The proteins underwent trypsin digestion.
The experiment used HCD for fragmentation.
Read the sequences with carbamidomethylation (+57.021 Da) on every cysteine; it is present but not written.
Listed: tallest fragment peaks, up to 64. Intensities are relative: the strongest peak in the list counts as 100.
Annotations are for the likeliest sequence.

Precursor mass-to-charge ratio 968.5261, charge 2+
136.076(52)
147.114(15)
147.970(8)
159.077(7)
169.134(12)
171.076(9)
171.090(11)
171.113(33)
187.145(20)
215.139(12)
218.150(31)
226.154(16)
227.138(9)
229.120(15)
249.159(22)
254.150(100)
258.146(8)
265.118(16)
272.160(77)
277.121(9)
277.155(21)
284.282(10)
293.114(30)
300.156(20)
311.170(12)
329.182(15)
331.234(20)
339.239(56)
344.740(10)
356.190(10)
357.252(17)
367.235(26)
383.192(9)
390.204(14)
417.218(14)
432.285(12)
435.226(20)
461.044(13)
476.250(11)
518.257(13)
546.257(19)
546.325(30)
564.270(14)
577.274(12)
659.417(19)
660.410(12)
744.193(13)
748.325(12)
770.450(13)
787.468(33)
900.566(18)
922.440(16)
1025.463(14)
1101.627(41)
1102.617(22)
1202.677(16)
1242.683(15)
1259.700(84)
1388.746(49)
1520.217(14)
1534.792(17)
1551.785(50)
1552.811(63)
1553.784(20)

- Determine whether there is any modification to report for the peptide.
  None to report.

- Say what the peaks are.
  147.11: y1, 218.15: y2, 331.23: y3, 432.29: y4, 546.33: y5, 659.42: y6, 787.47: y7, 1101.63: y10, 1202.68: y11, 1259.70: y12, 1388.75: y13, 1551.79: y14, 171.11: b2, 272.16: b3, 922.44: b9, 770.45: y7-NH3, 1242.68: y12-NH3, 1534.79: y14-NH3, 254.15: b3-H2O, 367.24: b4-H2O, 159.08: internal GT, 187.15: internal TI-CO, 215.14: internal TI, 249.16: internal IY-CO, 265.12: internal YE-CO, 277.16: internal IY, 293.11: internal YE, 311.17: internal LNT-H2O, 329.18: internal LNT, 435.23: internal GTIY, 136.08: Imm-Y

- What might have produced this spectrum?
  IGTIYEGTSNIQLNTIAK
Confidence: 0.99

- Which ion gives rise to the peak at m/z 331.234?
  The identity of the m/z 331.234 peak is y3: the last 3 residues (IAK), charge 1+.

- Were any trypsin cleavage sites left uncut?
  Zero missed sites.

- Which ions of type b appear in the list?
  b2, b3 and b9.